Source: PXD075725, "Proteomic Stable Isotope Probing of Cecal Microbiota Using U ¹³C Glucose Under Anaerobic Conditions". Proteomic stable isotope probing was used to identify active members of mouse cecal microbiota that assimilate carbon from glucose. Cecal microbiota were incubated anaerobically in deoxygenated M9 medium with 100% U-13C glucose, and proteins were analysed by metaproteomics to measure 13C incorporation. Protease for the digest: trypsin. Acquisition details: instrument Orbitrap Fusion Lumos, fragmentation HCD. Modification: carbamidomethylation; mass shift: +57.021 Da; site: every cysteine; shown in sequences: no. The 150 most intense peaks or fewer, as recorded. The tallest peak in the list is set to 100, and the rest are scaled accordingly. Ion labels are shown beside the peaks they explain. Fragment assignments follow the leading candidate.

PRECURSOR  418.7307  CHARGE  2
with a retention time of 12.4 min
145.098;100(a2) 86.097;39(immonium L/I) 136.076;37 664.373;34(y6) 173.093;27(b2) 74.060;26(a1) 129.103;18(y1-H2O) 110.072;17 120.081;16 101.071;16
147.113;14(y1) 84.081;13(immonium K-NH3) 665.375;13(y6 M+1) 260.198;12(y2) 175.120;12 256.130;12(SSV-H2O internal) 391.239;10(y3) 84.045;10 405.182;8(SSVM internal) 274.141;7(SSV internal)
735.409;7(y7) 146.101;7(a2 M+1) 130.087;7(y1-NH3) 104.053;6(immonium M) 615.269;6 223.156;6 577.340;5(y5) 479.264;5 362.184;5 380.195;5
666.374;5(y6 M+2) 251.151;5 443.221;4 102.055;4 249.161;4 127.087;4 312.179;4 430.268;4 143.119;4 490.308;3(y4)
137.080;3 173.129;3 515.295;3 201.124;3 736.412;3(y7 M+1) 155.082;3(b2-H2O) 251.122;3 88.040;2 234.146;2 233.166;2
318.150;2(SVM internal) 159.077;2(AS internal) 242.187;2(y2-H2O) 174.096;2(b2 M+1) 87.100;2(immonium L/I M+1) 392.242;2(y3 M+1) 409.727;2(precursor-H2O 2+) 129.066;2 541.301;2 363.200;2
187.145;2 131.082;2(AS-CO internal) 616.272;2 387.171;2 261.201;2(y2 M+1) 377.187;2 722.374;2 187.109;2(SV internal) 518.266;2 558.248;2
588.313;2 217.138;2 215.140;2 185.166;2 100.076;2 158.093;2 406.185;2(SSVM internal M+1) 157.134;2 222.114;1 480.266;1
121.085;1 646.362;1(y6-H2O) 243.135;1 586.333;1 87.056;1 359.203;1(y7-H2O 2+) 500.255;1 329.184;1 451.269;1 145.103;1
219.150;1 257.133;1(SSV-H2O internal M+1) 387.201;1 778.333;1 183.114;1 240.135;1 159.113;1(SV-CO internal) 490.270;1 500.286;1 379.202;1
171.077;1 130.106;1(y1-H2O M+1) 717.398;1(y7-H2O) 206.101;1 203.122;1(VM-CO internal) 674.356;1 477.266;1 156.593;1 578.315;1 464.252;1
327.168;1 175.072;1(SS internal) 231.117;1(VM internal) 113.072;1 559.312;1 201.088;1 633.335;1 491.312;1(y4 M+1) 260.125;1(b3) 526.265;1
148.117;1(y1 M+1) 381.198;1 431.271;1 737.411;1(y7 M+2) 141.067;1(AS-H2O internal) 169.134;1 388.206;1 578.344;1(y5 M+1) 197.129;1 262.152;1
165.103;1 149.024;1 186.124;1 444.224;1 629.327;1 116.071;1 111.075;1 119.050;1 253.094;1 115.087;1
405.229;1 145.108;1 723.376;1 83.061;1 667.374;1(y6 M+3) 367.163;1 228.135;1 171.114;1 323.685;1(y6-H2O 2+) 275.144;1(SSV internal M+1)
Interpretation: TASSVMLK [99%]
Modified residues: none | Molecular formula: C35H65N9O12S | Calculated mass: 835.4473 Da | Precursor mass error: -0.6 ppm | Explained intensity: 60% | Cleavages seen: 7 of 7 | Neutral mass: 835.447 Da | Order not shown by the fragments: none